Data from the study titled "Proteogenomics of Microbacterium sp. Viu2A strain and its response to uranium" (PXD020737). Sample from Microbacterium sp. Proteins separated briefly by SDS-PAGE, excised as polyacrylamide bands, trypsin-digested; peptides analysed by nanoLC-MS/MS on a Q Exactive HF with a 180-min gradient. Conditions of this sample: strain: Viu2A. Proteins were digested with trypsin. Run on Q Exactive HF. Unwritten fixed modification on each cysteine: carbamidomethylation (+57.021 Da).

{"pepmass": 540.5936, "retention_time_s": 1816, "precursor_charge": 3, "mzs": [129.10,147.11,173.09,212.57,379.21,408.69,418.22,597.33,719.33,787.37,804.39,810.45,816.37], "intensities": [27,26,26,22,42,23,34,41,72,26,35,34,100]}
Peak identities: y1 147.11 | y4 418.22 | y7 719.33 | y8 816.37 | y8²⁺ 408.69 | b3 379.21 | b7 804.39 | y1-H2O 129.10 | b7-NH3 787.37
Rank 1: QLHPDVNPGEDAAEK
Estimated probability: 0.90
PTMs: none
Molecular formula: C68H106N20O26
Precursor mass error: +0.2 ppm
Bond coverage: 5 of 14
Measured neutral mass: 1618.759 Da
Order not shown by the fragments: Q1-H3, P4-N7, G9-D11, A12-E14